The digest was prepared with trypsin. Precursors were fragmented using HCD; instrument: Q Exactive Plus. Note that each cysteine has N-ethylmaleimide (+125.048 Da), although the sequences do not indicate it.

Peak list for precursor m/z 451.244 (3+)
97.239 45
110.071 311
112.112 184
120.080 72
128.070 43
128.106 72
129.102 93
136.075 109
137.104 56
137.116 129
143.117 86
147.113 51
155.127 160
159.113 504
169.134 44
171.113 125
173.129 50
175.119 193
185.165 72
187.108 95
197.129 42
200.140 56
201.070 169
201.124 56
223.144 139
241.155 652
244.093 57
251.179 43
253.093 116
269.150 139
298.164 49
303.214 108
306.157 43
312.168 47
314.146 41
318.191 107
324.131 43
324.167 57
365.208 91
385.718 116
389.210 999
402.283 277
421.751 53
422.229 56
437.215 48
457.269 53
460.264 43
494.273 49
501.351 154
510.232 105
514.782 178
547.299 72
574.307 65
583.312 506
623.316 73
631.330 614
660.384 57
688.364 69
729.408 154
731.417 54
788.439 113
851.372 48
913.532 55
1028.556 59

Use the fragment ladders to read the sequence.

The 3+ precursor ion, m/z 451.244, has neutral mass 1350.710 Da.

y series, C-terminal residue first, counted from water plus a proton (19.018):
y1 175.119: +156.101 = R
y2 303.214: +128.095 = K
y3 402.283: +99.069 = V
y4 501.351: +99.068 = V
y5 729.408: +228.057 = C(+125.05)
y7 913.532: +184.124 = a gap that fits A + L/I (order open)
y8 1028.556: +115.024 = D
Intact peptide (MH+) less the final y ion: 323.16 = a gap (residues unknown)

Stepping through the b ions from the N-terminus, beginning from a proton (1.007):
b2 187.108: +186.101 = a gap that fits S + V (order open)
b3 324.167: +137.059 = H
b? 510.232: +186.065 = a gap that fits W, or A + D, or E + G (order open)
b? 623.316: +113.084 = L/I
b? 851.372: +228.056 = C(+125.05)

Given the precursor mass, the b ion at 510.232 and the y ion at 913.532 break bonds that are 71.04 apart: A

So far the sequence reads [186.101]HDALCVVKR, with masses in place of the unread parts. Read L as L or I.

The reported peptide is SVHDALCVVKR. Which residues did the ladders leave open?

- SV: calculated 186.100, observed 186.101
Peptide mass: 1350.708 Da (calculated).

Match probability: 0.99
Identified fragments:
  110.071 imm. H
  159.113 a2
  175.119 y1
  187.108 b2
  251.179 y4(2+)
  303.214 y2
  306.157 b3-18
  324.131 int. HDA
  324.167 b3
  365.208 y5(2+)
  389.210 y9(3+)
  402.283 y3
  421.751 y6(2+)
  437.215 int. HDAL
  457.269 y7(2+)
  501.351 y4
  510.232 b5
  514.782 y8(2+)
  574.307 y9-18(2+)
  583.312 y9(2+)
  623.316 b6
  729.408 y5
  851.372 b7
  913.532 y7
  1028.556 y8